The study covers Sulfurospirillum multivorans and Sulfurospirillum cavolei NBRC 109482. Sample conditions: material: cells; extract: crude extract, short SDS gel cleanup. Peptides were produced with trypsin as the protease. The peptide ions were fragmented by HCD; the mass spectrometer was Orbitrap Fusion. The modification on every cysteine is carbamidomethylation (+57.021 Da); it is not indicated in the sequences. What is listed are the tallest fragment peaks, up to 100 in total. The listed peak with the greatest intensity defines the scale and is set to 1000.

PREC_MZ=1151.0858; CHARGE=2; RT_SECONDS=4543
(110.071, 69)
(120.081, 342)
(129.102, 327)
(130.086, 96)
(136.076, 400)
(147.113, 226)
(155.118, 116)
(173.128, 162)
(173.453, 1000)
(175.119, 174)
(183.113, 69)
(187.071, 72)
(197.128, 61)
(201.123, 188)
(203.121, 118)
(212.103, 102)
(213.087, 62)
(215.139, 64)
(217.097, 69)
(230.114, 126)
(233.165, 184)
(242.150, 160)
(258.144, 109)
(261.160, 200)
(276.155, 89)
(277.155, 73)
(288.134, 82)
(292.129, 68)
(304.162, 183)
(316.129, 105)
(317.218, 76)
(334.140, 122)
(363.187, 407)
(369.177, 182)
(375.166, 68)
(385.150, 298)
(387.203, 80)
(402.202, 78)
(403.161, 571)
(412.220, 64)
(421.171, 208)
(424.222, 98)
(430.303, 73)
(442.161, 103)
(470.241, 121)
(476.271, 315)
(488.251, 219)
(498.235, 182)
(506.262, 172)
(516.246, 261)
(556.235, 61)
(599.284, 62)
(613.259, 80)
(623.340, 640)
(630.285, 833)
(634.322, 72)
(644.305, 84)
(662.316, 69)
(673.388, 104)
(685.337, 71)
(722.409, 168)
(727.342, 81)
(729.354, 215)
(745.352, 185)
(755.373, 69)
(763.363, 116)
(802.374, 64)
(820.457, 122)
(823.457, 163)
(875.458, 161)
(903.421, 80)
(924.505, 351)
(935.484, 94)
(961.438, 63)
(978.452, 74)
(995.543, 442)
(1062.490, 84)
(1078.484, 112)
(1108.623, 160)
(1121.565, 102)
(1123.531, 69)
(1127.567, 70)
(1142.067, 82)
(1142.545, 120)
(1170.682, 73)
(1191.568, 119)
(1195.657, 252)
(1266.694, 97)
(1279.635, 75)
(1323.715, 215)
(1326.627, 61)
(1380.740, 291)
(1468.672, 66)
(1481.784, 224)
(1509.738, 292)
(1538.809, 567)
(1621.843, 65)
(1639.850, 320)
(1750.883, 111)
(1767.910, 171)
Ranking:
  EGFSIQTGTGGASLATTVFLSEK | 99%
Modified residues: none
Molecular formula: C101H161N25O36
Precursor error: +1.5 ppm
Explained intensity: 56%
Backbone bonds with an ion: 21 of 22
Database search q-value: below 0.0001
Organism: Sulfurospirillum multivorans
Precursor neutral mass: 2300.157 Da
Stretches of unproven order: E1-G2
Peak identities:
120.081,imm F
129.102,y1-H2O
130.086,y1-NH3
147.113,y1
173.128,internal-SI-CO
183.113,internal-SI-H2O
187.071,b2
201.123,internal-SI
212.103,internal-QT-H2O
230.114,internal-QT
233.165,internal-FL-CO
242.150,internal-IQ
258.144,y2-H2O
261.160,internal-FL
276.155,y2
292.129,internal-GFS
316.129,b3-H2O
334.140,b3
363.187,y3
403.161,b4-H2O
421.171,b4
476.271,y4
516.246,b5-H2O
623.340,y5
634.322,a6
644.305,b6-H2O
662.316,b6
722.409,y6
745.352,b7-H2O
763.363,b7
802.374,b8-H2O
823.457,y7
875.458,y18-H2O 2+
903.421,b9-H2O
924.505,y8
978.452,b10
995.543,y9
1108.623,y10
1195.657,y11
1266.694,y12
1323.715,y13
1380.740,y14
1481.784,y15
1538.809,y16
1621.843,y17-H2O
1639.850,y17
1750.883,y18-NH3
1767.910,y18